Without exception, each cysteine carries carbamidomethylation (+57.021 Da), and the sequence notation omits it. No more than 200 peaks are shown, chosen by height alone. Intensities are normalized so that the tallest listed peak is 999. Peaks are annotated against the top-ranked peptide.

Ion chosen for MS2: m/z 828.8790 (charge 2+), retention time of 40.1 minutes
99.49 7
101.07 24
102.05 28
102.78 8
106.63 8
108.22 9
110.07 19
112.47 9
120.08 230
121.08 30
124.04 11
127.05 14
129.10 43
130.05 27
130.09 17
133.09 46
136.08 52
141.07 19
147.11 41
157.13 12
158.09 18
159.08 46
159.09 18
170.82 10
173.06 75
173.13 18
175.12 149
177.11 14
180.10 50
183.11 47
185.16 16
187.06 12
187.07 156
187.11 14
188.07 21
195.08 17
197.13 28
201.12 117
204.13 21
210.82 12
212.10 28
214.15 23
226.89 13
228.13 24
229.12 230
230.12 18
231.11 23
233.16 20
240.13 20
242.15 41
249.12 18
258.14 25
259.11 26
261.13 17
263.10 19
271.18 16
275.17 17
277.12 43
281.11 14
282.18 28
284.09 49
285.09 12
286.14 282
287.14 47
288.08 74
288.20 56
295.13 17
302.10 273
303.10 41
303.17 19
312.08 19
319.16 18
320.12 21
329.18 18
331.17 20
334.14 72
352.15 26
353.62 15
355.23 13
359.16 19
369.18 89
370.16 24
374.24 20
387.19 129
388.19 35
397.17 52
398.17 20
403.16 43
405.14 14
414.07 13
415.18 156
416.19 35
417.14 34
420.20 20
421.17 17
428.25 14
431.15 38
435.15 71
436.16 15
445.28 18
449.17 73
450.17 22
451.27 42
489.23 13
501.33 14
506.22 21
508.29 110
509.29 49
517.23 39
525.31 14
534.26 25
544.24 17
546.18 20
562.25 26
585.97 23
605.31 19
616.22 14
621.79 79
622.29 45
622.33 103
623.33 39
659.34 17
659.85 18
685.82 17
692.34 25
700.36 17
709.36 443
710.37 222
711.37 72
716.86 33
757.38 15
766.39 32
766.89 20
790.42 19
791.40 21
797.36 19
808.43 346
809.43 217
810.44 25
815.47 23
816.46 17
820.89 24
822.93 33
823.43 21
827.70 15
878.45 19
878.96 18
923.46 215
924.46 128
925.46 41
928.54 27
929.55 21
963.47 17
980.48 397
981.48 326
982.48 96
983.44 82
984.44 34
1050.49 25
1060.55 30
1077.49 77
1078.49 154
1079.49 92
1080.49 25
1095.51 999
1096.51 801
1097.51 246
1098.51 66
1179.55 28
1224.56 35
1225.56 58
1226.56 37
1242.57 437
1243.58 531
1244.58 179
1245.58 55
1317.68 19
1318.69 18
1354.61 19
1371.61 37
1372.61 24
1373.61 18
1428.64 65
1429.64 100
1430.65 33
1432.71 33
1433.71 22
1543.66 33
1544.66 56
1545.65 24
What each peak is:
175.12  y_1 +R
288.20  y_2 +L
451.27  y_3 +Y
508.29  y_4 +G
622.33  y_5 +N
709.36  y_6 +S
808.43  y_7 +V
923.46  y_8 +D
980.48  y_9 +G
1095.51  y_10 +N[+0.9840]
1242.57  y_11 +F
621.79  y_11++
1371.61  y_12 +E
1428.64  y_13 +G
1543.66  y_14 +D
229.12  b_2 +LD
286.14  b_3 +G
415.18  b_4 +E
562.25  b_5 +F
158.09  y_1-NH3
271.18  y_2-NH3
605.31  y_5-NH3
692.34  y_6-NH3
790.42  y_7-H2O
791.40  y_7-NH3
1077.49  y_10-H2O
1078.49  y_10-NH3
1224.56  y_11-H2O
397.17  b_4-H2O
544.24  b_5-H2O
201.12  a_2
258.14  a_3
387.19  a_4
534.26  a_5
159.08  GE-CO internal
173.06  DG internal
187.07  GE internal
187.11  VS internal
249.12  EF-CO internal
259.11  EF-H2O internal
263.10  FN[+0.9840] internal
277.12  EF internal
284.09  DGE-H2O internal
288.08  N[+0.9840]GD internal
302.10  DGE internal
320.12  FN[+0.9840]G internal
334.14  GEF internal
359.16  GDVS internal
435.15  FN[+0.9840]GD internal
449.17  DGEF internal
102.05  immonium E
120.08  immonium F
136.08  immonium Y
121.08  immonium F isotope
188.07  GE internal isotope
230.12  b_2 isotope
285.09  DGE-H2O internal isotope
287.14  b_3 isotope
303.10  DGE internal isotope
388.19  a_4 isotope
398.17  b_4-H2O isotope
416.19  b_4 isotope
436.16  FN[+0.9840]GD internal isotope
450.17  DGEF internal isotope
509.29  y_4 isotope
622.29  y_11++ isotope
623.33  y_5 isotope
710.37  y_6 isotope
711.37  y_6 2nd isotope
809.43  y_7 isotope
810.44  y_7 2nd isotope
924.46  y_8 isotope
925.46  y_8 2nd isotope
981.48  y_9 isotope
982.48  y_9 2nd isotope
1079.49  y_10-NH3 isotope
1080.49  y_10-NH3 2nd isotope
1096.51  y_10 isotope
1097.51  y_10 2nd isotope
1098.51  y_10 3rd isotope
1243.58  y_11 isotope
1244.58  y_11 2nd isotope
1245.58  y_11 3rd isotope
1372.61  y_12 isotope
1429.64  y_13 isotope
1430.65  y_13 2nd isotope
1544.66  y_14 isotope
Peptide call: LDGEFN[+0.9840]GDVSNGYLR
ID confidence: 99%
Also possible: none
Mass error: +0.4 ppm
Intensity explained: 81%
Observed mass: 1655.743 Da
Order not shown by the fragments: none

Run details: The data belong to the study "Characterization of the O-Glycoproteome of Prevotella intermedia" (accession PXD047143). Source species: Prevotella intermedia ATCC 25611 = DSM 20706. Experimental condition: strain: ATCC 25611. Digestion: trypsin. The mass spectrometer was Orbitrap Fusion Lumos.